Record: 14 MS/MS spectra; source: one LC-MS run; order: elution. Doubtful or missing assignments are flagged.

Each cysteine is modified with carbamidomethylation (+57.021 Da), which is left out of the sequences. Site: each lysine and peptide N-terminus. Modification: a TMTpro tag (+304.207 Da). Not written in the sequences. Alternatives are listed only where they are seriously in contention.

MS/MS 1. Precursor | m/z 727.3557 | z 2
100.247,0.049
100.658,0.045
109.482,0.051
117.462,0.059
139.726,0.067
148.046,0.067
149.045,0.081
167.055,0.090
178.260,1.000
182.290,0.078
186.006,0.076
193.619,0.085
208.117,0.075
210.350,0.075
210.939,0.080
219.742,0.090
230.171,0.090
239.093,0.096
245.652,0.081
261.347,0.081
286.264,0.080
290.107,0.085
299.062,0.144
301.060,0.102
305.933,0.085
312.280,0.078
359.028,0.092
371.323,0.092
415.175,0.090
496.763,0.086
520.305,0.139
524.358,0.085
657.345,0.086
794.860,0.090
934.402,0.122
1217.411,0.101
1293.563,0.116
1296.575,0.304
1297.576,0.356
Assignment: SQPSSGSSPCR (about even)
Interpreted peaks:
934.402 y9
520.305 b2
415.175 y3-NH3

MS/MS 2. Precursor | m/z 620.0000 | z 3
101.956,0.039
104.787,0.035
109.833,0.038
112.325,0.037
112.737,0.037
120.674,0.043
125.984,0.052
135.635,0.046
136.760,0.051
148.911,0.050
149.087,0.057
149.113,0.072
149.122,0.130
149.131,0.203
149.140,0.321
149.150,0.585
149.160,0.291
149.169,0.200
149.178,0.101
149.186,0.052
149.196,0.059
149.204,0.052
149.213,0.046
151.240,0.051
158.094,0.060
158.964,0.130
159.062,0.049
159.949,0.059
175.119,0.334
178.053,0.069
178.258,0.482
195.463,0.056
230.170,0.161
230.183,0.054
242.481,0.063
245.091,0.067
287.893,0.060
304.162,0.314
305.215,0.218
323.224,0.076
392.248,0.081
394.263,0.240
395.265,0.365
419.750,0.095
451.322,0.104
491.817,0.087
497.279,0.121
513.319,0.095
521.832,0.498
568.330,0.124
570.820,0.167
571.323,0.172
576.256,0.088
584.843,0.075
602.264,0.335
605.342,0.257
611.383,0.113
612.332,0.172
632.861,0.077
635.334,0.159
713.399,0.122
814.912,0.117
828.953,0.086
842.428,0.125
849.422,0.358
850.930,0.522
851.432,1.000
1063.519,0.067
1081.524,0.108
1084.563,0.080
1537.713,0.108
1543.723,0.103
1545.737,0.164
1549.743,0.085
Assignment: SQDKTQEEER (highly likely)
Interpreted peaks:
175.119 y1
304.162 y2
612.332 y7²⁺
392.248 b1
635.334 b3
584.843 b5²⁺
713.399 b7²⁺
158.094 y1-NH3
305.215 whole tag

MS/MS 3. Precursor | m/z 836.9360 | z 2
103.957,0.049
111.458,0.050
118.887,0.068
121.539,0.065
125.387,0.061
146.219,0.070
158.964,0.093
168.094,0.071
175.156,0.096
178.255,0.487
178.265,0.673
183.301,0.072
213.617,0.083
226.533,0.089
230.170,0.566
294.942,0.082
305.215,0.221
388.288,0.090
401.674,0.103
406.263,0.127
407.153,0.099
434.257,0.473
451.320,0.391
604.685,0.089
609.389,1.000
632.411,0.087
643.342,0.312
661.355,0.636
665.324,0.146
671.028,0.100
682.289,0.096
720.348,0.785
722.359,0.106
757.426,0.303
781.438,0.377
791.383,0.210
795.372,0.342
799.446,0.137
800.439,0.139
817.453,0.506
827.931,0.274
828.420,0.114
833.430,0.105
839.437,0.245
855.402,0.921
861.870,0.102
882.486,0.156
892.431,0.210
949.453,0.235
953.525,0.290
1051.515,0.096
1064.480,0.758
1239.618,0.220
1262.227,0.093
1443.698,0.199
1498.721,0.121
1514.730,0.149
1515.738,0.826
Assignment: EGNDATGDGTK (almost certain)
Interpreted peaks:
451.320 y1
609.389 y3
781.438 y5
882.486 y6
953.525 y7
1239.618 y10
434.257 b1
720.348 b4
791.383 b5
892.431 b6
949.453 b7
1064.480 b8
1051.515 y8-NH3
406.263 a1
827.931 precursor-H2O²⁺
828.420 precursor-NH3²⁺
305.215 whole tag

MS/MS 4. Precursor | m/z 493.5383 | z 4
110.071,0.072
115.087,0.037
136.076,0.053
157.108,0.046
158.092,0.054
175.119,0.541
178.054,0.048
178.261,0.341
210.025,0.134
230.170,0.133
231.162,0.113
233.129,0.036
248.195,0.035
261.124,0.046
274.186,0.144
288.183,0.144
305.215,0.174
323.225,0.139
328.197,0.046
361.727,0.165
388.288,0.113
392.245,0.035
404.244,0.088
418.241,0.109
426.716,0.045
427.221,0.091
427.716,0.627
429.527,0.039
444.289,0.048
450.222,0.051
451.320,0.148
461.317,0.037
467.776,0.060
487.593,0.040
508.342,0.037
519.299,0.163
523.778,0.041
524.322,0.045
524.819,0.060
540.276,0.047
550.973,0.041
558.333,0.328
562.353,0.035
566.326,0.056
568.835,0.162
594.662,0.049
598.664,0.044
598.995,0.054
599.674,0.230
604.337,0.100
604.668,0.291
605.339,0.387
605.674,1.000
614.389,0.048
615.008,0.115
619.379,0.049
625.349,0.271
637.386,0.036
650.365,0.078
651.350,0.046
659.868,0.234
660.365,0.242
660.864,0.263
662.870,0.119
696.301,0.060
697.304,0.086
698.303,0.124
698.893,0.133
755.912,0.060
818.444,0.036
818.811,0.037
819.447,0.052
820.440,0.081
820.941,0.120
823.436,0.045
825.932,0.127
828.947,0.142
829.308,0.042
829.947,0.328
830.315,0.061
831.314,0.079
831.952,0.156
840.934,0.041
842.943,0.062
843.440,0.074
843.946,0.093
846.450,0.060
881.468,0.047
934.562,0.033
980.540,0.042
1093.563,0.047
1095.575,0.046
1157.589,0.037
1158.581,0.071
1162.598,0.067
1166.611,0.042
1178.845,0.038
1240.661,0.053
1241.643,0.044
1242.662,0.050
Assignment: RNPYVLSDKDR (almost certain)
Interpreted peaks:
175.119 y1
361.727 y3²⁺
519.299 y6²⁺
568.835 y7²⁺
650.365 y8²⁺
698.893 y9²⁺
755.912 y10²⁺
461.317 b1
231.162 b1²⁺
288.183 b2²⁺
418.241 b4²⁺
467.776 b5²⁺
524.322 b6²⁺
625.349 b8²⁺
599.674 b10³⁺
157.108 y1-H2O
158.092 y1-NH3
820.440 y4-NH3
558.333 b2-NH3
328.197 b3-NH3²⁺
818.444 b4-NH3
136.076 Y immonium
305.215 whole tag

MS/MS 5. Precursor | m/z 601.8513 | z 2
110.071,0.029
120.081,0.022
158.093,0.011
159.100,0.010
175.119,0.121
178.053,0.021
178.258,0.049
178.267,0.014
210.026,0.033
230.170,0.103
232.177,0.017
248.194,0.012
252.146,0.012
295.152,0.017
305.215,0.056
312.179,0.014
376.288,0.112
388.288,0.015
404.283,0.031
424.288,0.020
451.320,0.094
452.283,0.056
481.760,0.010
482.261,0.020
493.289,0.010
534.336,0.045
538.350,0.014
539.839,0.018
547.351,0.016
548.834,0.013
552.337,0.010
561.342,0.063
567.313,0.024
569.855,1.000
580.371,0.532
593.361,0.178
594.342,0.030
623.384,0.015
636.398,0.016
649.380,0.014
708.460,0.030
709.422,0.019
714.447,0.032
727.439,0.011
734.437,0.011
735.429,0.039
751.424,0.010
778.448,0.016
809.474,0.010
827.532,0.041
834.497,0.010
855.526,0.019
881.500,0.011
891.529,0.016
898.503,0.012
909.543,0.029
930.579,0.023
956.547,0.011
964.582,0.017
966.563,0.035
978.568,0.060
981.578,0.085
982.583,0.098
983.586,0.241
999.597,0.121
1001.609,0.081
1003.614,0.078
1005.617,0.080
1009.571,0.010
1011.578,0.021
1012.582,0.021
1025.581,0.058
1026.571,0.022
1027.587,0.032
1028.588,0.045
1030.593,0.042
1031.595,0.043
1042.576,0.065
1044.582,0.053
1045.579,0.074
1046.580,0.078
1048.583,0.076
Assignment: VM(ox)NILHR (highly likely)
Interpreted peaks:
175.119 y1
312.179 y2
538.350 y4
404.283 b1
778.448 b4
891.529 b5
1028.588 b6
158.093 y1-NH3
295.152 y2-NH3
735.429 y6-CH4SO
714.447 b4-CH4SO
827.532 b5-CH4SO
376.288 a1
569.855 precursor-CH4SO²⁺
110.071 H immonium
305.215 whole tag

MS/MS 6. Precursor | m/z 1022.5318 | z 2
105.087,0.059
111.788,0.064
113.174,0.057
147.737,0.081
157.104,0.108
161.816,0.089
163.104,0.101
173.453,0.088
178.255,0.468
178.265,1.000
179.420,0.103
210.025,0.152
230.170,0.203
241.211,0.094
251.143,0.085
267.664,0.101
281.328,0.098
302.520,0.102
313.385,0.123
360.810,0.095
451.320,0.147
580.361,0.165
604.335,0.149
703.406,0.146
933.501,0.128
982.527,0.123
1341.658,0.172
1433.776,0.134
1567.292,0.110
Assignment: GQNVTEEECLEK (almost certain)
Interpreted peaks:
451.320 y1
580.361 y2
982.527 y5
1341.658 y8
604.335 b3
703.406 b4
933.501 b6

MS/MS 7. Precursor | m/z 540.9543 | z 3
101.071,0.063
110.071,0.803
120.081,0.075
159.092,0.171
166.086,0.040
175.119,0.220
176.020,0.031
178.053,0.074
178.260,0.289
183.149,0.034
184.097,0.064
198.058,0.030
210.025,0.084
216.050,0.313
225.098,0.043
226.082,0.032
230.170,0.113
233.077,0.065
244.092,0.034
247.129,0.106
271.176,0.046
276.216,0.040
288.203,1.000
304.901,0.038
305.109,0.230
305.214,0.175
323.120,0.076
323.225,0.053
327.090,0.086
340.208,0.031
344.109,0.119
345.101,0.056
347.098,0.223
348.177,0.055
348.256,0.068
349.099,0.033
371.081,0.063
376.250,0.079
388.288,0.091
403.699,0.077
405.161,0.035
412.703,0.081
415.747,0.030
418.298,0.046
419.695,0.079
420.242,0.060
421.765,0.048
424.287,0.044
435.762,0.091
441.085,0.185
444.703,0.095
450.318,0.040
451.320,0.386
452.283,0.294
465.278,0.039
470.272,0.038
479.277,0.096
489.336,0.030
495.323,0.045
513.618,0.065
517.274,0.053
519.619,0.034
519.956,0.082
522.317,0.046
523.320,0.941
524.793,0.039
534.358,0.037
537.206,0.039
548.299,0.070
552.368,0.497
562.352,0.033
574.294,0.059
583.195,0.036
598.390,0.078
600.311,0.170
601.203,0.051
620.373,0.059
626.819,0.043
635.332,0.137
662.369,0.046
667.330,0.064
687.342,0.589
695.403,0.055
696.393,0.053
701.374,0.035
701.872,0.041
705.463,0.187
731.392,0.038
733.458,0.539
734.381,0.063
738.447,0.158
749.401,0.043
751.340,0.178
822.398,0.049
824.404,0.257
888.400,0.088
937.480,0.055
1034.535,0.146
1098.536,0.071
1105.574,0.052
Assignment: FAPLHSM(ox)NDLR (almost certain)
Interpreted peaks:
175.119 y1
288.203 y2
517.274 y4
751.340 y6
888.400 y7
444.703 y7²⁺
1098.536 y9
452.283 b1
523.320 b2
620.373 b3
733.458 b4
435.762 b5²⁺
479.277 b6²⁺
667.330 b9²⁺
271.176 y2-NH3
600.311 y5-CH4SO
687.342 y6-CH4SO
824.404 y7-CH4SO
412.703 y7-CH4SO²⁺
937.480 y8-CH4SO
1034.535 y9-CH4SO
1105.574 y10-CH4SO
470.272 b6-H2O²⁺
424.287 a1
495.323 a2
705.463 a4
519.619 precursor-CH4SO³⁺
110.071 H immonium
120.081 F immonium
305.214 whole tag

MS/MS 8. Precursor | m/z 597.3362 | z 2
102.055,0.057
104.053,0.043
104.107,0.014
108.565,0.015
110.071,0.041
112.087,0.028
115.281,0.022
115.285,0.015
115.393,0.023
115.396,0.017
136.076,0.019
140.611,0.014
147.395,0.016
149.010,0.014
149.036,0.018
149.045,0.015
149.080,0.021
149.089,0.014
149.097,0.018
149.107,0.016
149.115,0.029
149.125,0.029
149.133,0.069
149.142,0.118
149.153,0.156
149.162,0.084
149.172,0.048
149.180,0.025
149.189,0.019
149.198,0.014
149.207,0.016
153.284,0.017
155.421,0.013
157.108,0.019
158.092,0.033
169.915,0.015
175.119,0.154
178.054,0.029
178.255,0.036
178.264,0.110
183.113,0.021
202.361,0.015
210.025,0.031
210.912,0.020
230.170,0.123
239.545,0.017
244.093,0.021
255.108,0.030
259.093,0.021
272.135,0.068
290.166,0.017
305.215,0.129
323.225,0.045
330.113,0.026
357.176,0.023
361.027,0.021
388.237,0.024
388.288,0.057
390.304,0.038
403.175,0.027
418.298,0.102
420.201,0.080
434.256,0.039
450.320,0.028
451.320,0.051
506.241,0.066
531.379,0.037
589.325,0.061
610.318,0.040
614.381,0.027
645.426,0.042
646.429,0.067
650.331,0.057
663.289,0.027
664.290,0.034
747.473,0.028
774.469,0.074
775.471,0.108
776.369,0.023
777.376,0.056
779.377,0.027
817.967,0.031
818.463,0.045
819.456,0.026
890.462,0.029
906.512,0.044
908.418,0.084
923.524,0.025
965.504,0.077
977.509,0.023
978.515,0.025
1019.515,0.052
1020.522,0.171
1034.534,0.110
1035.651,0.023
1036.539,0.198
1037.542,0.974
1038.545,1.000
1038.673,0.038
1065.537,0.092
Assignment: LLNEMNR (highly likely)
Interpreted peaks:
175.119 y1
420.201 y3
663.289 y5
776.369 y6
418.298 b1
531.379 b2
645.426 b3
774.469 b4
157.108 y1-H2O
158.092 y1-NH3
272.135 y2-NH3
403.175 y3-NH3
390.304 a1
102.055 E immonium
104.053 M immonium
112.087 R-NH3 immonium
305.215 whole tag

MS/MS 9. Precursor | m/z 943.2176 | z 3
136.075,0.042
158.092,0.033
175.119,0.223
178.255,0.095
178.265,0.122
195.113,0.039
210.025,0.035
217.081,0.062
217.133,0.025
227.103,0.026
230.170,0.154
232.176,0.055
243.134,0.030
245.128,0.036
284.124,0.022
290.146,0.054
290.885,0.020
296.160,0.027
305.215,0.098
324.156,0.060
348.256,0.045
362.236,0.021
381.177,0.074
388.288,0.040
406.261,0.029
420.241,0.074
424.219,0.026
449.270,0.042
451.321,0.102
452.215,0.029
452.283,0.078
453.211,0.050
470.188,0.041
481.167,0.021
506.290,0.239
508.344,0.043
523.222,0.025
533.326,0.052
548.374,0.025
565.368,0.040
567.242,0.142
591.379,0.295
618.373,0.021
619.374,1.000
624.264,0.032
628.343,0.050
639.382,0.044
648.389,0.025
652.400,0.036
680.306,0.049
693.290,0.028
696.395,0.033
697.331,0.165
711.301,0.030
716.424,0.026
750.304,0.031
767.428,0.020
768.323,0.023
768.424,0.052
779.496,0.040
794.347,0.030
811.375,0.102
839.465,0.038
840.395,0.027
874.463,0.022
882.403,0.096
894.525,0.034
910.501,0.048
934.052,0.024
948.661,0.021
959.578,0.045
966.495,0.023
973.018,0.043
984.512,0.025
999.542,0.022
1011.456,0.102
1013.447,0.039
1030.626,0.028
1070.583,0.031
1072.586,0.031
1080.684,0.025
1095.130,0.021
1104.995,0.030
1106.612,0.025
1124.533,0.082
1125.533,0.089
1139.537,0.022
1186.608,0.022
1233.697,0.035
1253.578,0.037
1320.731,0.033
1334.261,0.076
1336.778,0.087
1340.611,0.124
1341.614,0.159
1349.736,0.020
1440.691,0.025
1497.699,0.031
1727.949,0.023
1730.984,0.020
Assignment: TIEKFEKEAAEMGK (highly likely)
Interpreted peaks:
451.321 y1
508.344 y2
639.382 y3
768.424 y4
839.465 y5
420.241 y5²⁺
910.501 y6
406.261 b1
648.389 b3
1080.684 b4
959.578 b8²⁺
1030.626 b10²⁺
1095.130 b11²⁺
305.215 whole tag
Apparently also in the isolation window: FISPLEDQTVK (2+, m/z 943.05): b2 565.368, b3 652.400, y4 779.496, y5 894.525, b7 1106.612, y8 1233.697, y9 1320.731

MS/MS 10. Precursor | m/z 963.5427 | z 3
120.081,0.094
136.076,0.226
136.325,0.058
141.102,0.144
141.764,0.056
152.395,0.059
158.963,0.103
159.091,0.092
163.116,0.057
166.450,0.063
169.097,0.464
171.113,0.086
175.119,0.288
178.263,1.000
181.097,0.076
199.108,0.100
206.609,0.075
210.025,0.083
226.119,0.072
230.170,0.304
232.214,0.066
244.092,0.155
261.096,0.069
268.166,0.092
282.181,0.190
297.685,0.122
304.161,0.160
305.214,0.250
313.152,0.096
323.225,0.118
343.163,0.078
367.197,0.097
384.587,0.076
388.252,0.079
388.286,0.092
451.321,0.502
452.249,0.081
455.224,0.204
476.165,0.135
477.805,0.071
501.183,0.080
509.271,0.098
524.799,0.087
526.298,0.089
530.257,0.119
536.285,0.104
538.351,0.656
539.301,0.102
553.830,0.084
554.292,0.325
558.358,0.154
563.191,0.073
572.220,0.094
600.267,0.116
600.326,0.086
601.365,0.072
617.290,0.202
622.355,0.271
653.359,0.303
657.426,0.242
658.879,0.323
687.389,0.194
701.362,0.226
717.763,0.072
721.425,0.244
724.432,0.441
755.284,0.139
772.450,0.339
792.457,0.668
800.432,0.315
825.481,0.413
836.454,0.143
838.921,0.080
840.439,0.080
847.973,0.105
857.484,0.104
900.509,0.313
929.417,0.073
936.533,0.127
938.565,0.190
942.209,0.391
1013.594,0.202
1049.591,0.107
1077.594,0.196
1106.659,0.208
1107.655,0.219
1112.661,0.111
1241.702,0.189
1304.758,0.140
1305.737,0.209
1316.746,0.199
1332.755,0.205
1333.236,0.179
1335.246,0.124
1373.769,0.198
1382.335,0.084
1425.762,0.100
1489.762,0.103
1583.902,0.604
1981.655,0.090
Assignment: M(ox)GLVDQLVEPLGPGIKSPEER (almost certain)
Interpreted peaks:
175.119 y1
304.161 y2
530.257 y4
617.290 y5
1049.591 y6
1316.746 y9
658.879 y9²⁺
1373.769 y10
687.389 y10²⁺
1583.902 y12
792.457 y12²⁺
452.249 b1
509.271 b2
622.355 b3
721.425 b4
836.454 b5
1077.594 b7
600.267 y5-NH3
847.973 y13-H2O²⁺
558.358 b3-CH4SO
657.426 b4-CH4SO
772.450 b5-CH4SO
900.509 b6-CH4SO
1013.594 b7-CH4SO
1112.661 b8-CH4SO
1241.702 b9-CH4SO
942.209 precursor-CH4SO³⁺
268.166 internal PLG
343.163 internal VDQ
305.214 whole tag

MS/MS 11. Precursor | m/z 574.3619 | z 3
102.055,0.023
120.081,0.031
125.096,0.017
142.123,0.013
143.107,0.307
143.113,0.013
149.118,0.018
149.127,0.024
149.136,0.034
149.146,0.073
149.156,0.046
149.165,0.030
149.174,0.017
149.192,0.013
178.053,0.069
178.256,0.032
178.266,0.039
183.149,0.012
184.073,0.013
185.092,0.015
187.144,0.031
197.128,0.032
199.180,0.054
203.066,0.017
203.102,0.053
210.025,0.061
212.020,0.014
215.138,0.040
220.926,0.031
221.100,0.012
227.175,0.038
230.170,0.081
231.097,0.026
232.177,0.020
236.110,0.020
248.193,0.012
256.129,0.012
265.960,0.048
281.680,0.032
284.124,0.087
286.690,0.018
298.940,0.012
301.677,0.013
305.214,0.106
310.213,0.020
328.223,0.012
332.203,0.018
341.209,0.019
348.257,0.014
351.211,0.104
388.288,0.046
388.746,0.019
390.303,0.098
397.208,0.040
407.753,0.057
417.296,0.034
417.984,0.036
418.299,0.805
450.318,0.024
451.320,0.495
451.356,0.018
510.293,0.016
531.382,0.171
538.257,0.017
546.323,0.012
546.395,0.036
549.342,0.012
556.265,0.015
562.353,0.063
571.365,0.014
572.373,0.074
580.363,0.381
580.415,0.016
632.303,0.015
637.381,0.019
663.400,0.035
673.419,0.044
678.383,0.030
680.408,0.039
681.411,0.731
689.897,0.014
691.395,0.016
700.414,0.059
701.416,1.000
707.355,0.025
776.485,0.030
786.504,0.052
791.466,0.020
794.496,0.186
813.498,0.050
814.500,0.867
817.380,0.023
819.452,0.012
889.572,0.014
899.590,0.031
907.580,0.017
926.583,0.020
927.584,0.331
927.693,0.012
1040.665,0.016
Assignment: LPGELLITEK (almost certain)
Interpreted peaks:
451.320 y1
580.363 y2
681.411 y3
341.209 y3²⁺
794.496 y4
907.580 y5
418.299 b1
572.373 b3
701.416 b4
814.500 b5
927.584 b6
1040.665 b7
562.353 y2-H2O
281.680 y2-H2O²⁺
663.400 y3-H2O
332.203 y3-H2O²⁺
776.485 y4-H2O
388.746 y4-H2O²⁺
889.572 y5-H2O
390.303 a1
673.419 a4
786.504 a5
899.590 a6
187.144 internal IT-CO
197.128 internal IT-H2O
199.180 internal LL-CO
203.102 internal TE-CO
215.138 internal IT
227.175 internal LL
231.097 internal TE
284.124 internal PGE
310.213 internal LIT-H2O
328.223 internal LIT
397.208 internal PGEL
510.293 internal PGELL
102.055 E immonium
305.214 whole tag

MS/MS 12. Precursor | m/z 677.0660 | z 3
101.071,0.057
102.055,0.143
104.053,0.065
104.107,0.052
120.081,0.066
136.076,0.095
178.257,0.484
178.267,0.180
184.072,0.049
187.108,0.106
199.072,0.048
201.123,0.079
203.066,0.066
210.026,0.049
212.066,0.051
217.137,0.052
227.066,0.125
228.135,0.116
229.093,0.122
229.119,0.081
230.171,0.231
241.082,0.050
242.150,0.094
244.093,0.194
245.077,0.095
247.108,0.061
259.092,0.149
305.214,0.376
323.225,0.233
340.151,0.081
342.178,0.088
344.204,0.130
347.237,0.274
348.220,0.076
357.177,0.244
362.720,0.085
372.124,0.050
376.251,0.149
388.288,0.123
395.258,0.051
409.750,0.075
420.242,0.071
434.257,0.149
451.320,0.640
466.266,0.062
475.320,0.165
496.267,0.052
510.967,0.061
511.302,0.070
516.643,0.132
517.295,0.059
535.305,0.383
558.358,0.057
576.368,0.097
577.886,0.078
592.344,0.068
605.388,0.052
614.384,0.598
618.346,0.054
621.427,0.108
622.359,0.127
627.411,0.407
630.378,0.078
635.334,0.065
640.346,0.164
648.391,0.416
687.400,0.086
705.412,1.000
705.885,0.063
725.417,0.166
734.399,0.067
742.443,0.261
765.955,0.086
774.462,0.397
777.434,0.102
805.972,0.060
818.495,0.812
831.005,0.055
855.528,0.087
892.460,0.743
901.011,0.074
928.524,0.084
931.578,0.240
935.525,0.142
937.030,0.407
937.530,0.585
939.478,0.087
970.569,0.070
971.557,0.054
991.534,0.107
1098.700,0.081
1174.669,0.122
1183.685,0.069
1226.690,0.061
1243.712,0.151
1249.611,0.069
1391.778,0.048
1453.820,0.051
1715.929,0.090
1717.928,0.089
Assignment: AVTEILQDIQYK (almost certain)
Interpreted peaks:
451.320 y1
614.384 y2
742.443 y3
855.528 y4
1453.820 y9
376.251 b1
475.320 b2
576.368 b3
705.412 b4
818.495 b5
931.578 b6
1174.669 b8
725.417 y3-NH3
558.358 b3-H2O
687.400 b4-H2O
357.177 internal LQD
101.071 Q immonium
102.055 E immonium
136.076 Y immonium
305.214 whole tag

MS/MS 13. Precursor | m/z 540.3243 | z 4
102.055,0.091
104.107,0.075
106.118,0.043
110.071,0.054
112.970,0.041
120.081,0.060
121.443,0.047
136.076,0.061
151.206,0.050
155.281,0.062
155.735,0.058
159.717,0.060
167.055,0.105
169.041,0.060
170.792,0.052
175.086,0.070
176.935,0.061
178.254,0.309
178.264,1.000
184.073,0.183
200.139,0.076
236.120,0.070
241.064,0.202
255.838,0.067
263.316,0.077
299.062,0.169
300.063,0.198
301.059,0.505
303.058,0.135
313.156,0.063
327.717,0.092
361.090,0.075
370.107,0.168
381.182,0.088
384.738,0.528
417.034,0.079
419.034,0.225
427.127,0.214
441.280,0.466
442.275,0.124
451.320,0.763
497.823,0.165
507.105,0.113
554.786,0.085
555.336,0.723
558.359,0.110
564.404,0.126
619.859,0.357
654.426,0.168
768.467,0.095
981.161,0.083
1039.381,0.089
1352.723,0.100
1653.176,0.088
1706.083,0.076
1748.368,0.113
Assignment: HVLNLLDEIENIK (almost certain)
Interpreted peaks:
451.320 y1
564.404 y2
442.275 b1
654.426 b3
327.717 b3²⁺
768.467 b4
384.738 b4²⁺
441.280 b5²⁺
497.823 b6²⁺
555.336 b7²⁺
619.859 b8²⁺
102.055 E immonium
110.071 H immonium

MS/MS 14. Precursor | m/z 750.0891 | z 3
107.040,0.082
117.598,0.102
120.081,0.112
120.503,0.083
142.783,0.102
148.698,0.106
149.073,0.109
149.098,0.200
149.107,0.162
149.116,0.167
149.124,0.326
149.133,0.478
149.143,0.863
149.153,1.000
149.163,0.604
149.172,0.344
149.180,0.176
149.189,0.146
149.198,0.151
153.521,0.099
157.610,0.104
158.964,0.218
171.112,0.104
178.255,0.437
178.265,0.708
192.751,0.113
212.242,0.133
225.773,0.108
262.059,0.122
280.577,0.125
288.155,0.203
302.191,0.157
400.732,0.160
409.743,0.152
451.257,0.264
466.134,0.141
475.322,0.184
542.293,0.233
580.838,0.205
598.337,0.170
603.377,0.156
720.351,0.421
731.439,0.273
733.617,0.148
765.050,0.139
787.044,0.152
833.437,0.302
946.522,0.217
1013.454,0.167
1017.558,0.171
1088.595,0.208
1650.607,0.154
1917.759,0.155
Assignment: LGQQSTQLAALISELESR (highly likely)
Interpreted peaks:
720.351 y6
833.437 y7
946.522 y8
1017.558 y9
1088.595 y10
475.322 b2
603.377 b3
731.439 b4

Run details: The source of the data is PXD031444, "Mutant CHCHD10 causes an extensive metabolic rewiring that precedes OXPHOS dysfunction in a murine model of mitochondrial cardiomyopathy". Taxon: Mus musculus. Experimental condition: material: heart. Proteolysis: trypsin. Spectra were acquired by HCD fragmentation; the instrument was Orbitrap Fusion Lumos.